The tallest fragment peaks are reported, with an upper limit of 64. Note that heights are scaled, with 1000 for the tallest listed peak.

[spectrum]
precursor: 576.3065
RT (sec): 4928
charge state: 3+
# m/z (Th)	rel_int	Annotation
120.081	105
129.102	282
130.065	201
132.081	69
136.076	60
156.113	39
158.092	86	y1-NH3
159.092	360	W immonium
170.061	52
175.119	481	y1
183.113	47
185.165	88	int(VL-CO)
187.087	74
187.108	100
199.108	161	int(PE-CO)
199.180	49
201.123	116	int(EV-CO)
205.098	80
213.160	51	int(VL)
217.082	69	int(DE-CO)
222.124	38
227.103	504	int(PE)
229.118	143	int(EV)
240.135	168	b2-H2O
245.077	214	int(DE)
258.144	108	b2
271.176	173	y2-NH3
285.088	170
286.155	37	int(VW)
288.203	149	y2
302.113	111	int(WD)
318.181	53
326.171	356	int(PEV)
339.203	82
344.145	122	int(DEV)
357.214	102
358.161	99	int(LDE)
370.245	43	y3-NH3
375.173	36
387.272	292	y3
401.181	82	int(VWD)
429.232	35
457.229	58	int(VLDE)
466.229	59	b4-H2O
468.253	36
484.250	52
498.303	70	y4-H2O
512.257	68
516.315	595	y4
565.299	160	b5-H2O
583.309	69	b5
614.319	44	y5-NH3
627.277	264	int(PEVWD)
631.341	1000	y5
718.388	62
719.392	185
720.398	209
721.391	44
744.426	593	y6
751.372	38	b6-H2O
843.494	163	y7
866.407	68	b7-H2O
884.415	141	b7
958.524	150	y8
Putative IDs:
- EKPEVWDVLDEVIR [99%]
PTMs: none
Precursor error: +2.3 ppm
Explained intensity: 76%
Bonds covered: 10 of 13
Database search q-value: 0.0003
Neutral mass: 1725.898 Da
Order taken from the database: E1-K2, P3-V5

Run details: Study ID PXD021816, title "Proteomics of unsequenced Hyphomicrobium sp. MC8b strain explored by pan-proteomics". Material from Hyphomicrobium sp. MC8b was analysed. Experimental condition: strain: MC8b; material: cells; medium: mineral minimal medium; time: exponential phase; genome: PRJEB40967. The digesting enzyme was trypsin. The measurements were made on Q Exactive HF.